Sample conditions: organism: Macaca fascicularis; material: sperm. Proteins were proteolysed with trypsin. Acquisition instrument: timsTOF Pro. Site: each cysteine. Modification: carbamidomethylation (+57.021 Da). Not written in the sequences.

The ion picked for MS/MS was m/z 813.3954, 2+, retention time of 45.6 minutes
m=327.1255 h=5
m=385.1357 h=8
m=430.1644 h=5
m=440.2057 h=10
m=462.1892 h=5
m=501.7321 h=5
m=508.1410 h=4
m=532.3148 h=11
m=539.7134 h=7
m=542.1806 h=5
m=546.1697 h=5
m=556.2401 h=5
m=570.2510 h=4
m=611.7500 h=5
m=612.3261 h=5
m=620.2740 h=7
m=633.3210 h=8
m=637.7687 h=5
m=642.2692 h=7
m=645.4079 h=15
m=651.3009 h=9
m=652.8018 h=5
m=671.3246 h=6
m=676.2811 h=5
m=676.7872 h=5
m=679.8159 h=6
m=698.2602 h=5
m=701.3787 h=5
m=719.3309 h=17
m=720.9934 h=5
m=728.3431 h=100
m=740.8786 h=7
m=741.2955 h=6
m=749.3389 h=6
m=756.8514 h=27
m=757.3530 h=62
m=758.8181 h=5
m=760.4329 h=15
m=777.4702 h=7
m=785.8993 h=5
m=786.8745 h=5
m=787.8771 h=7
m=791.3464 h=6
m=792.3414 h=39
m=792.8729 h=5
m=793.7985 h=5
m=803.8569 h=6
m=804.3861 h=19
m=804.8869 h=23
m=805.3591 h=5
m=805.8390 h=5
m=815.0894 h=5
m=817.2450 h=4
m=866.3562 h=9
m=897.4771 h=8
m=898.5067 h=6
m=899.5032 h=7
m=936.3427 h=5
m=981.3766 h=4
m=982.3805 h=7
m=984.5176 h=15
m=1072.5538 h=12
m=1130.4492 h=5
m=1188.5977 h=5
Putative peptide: LGPGDDSSHDLMLLR [0.99]
Formula: C68H112N20O24S | Calculated monoisotopic mass: 1624.7879 Da | Share of listed intensity explained: 46% | Backbone bonds with an ion: 10 of 14 | Termini: one end was not made by the enzyme | Stretches of unproven order: D6-S7, M12-R15
Annotated peaks:
m=327.1255 h=5 "internal-GPGD"
m=385.1357 h=8 "unknown"
m=430.1644 h=5 "unknown"
m=440.2057 h=10 "b5"
m=462.1892 h=5 "unknown"
m=501.7321 h=5 "unknown"
m=508.1410 h=4 "unknown"
m=532.3148 h=11 "y4"
m=539.7134 h=7 "unknown"
m=542.1806 h=5 "unknown"
m=546.1697 h=5 "unknown"
m=556.2401 h=5 "unknown"
m=570.2510 h=4 "unknown"
m=611.7500 h=5 "unknown"
m=612.3261 h=5 "unknown"
m=620.2740 h=7 "unknown"
m=633.3210 h=8 "unknown"
m=637.7687 h=5 "unknown"
m=642.2692 h=7 "b7"
m=645.4079 h=15 "y5"
m=651.3009 h=9 "y11^2"
m=652.8018 h=5 "unknown"
m=671.3246 h=6 "unknown"
m=676.2811 h=5 "unknown"
m=676.7872 h=5 "unknown"
m=679.8159 h=6 "y12^2"
m=698.2602 h=5 "unknown"
m=701.3787 h=5 "unknown"
m=719.3309 h=17 "y13-H2O^2"
m=720.9934 h=5 "unknown"
m=728.3431 h=100 "y13^2"
m=740.8786 h=7 "unknown"
m=741.2955 h=6 "unknown"
m=749.3389 h=6 "unknown"
m=756.8514 h=27 "y14^2"
m=757.3530 h=62 "unknown"
m=758.8181 h=5 "unknown"
m=760.4329 h=15 "y6"
m=777.4702 h=7 "unknown"
m=785.8993 h=5 "unknown"
m=786.8745 h=5 "unknown"
m=787.8771 h=7 "unknown"
m=791.3464 h=6 "unknown"
m=792.3414 h=39 "unknown"
m=792.8729 h=5 "unknown"
m=793.7985 h=5 "unknown"
m=803.8569 h=6 "unknown"
m=804.3861 h=19 "precursor-H2O^2"
m=804.8869 h=23 "precursor-NH3^2"
m=805.3591 h=5 "unknown"
m=805.8390 h=5 "unknown"
m=815.0894 h=5 "unknown"
m=817.2450 h=4 "unknown"
m=866.3562 h=9 "b9"
m=897.4771 h=8 "y7"
m=898.5067 h=6 "unknown"
m=899.5032 h=7 "unknown"
m=936.3427 h=5 "unknown"
m=981.3766 h=4 "b10"
m=982.3805 h=7 "unknown"
m=984.5176 h=15 "y8"
m=1072.5538 h=12 "unknown"
m=1130.4492 h=5 "unknown"
m=1188.5977 h=5 "unknown"